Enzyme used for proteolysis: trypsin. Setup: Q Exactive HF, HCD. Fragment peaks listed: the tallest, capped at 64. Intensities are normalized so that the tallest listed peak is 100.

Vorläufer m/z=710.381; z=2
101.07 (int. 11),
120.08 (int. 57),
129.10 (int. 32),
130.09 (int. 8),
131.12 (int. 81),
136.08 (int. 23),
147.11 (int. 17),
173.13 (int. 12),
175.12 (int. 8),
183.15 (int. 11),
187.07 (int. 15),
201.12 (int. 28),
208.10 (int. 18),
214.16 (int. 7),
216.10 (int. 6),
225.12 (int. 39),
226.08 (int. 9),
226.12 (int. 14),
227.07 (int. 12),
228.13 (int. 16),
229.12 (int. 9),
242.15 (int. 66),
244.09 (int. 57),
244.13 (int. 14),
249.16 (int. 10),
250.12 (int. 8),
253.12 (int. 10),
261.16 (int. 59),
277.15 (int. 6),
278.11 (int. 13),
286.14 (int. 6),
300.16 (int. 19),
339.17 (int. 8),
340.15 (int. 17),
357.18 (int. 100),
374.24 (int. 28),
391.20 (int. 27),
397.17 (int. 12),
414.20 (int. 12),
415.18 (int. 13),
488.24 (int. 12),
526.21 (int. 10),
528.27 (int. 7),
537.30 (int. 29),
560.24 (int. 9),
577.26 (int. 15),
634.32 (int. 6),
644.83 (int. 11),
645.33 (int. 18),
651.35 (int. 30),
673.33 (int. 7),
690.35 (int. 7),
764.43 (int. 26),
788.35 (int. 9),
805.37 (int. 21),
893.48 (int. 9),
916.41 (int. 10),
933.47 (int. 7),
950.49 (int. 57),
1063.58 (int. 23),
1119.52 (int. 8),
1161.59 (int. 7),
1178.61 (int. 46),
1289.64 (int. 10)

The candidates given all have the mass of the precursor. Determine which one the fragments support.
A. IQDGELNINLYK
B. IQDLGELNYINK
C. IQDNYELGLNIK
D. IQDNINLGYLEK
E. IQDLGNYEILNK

It is B, IQDLGELNYINK. Match counts for b and y ions: 8 for A, 12 for B, 6 for C, 5 for D and 9 for E.

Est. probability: 0.99
Fragment ions:
ion	m/z
immonium Q	101.07
y1-H2O	129.10
y1-NH3	130.09
immonium Y	136.08
y1	147.11
int GE	187.07
int DL-CO	201.12
a2	214.16
int QD-CO	216.10
b2-NH3	225.12
int LN	228.13
int DL	229.12
b2	242.15
int QD	244.09
y2-NH3	244.13
int YI-CO	249.16
int NY-CO	250.12
y2	261.16
int YI	277.15
int NY	278.11
int DLG	286.14
int LGE	300.16
b3-H2O	339.17
b3-NH3	340.15
b3	357.18
y3	374.24
int LNY	391.20
int QDLG	414.20
int DLGE	415.18
y4	537.30
y5-NH3	634.32
y11-H2O 2+	644.83
y5	651.35
y6	764.43
y7	893.48
y8-NH3	933.47
y8	950.49
y9	1063.58
y10-NH3	1161.59
y10	1178.61
y11-NH3	1289.64